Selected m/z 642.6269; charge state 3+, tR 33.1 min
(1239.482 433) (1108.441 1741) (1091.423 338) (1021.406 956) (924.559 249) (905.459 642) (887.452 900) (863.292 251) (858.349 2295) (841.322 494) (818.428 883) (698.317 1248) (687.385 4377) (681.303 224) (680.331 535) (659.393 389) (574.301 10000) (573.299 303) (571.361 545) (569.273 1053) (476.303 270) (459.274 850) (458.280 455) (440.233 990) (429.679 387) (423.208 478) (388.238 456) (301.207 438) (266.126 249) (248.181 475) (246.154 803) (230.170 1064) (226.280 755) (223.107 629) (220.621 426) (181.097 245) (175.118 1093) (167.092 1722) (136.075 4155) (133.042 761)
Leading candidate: (+229.16)-ASADLMSYC(+57.02)EEH(+57.02)AR (0.90)
Mods: a TMT 6/10/11-plex tag on the N-terminus, carbamidomethylation on C9 and carbamidomethylation on H12 | Chemical formula: C76[13C]4H125N22[15N]O28S2 | Theoretical neutral mass: 1924.8610 Da | Mass error: -1.1 ppm | Explained intensity: 85% | Backbone bonds with an ion: 13 of 13 | Protein's organism: Homo sapiens | Precursor neutral mass: 1924.859 Da
Interpreted peaks:
574.30 b4
687.39 b5
136.08 imm. Y
858.35 y6
1108.44 y8
698.32 y5
175.12 y1
230.17 whole tag
569.27 y4
440.23 y3
1021.41 y7
887.45 b7-18
818.43 b6
459.27 b3
246.15 y2
133.04 imm. C(cam)
905.46 b7
841.32 y6-17
423.21 y3-17
388.24 b2
301.21 b1
1239.48 y9
220.62 y3(2+)
659.39 a5
429.68 y6(2+)
1091.42 y8-17
266.13 int. H(+57.02)A

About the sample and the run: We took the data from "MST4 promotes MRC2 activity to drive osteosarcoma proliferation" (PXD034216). Derived from Homo sapiens. Experimental condition: strain: SaOS-2; material: osteosarcoma cells; tmt mix: MST4 overexpression and empty vector control, three replicates each. The digesting enzyme was trypsin. Run on Orbitrap Fusion, fragmented with HCD.